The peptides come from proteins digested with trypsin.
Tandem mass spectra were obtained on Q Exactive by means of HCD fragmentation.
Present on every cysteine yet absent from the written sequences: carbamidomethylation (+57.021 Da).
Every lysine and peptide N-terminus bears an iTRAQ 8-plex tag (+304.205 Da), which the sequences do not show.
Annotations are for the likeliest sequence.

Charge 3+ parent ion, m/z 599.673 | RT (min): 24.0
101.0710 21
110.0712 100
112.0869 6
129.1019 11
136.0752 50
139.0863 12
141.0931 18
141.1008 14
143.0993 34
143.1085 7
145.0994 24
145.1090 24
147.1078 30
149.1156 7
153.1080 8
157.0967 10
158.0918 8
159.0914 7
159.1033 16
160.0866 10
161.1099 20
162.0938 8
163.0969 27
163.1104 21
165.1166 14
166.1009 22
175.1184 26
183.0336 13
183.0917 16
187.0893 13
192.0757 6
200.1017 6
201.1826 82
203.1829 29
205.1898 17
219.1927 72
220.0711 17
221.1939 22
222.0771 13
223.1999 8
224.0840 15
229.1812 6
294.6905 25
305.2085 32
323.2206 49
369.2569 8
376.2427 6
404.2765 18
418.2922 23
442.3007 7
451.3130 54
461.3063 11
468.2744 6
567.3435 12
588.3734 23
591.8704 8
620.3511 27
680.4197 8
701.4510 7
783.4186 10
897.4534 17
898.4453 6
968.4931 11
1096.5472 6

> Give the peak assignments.
451.3130: y1, 588.3734: y2, 294.6905: y2++, 701.4510: y3, 418.2922: b1, 620.3511: b3, 783.4186: b4, 897.4534: b5, 968.4931: b6, 1096.5472: b7, 101.0710: imm Q, 110.0712: imm H, 136.0752: imm Y, 305.2085: tag ion

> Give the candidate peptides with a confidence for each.
LSDYNAQLHK
Estimated probability: 0.99
Other candidates: none close

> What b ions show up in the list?
b1, b3, b4, b5, b6 and b7.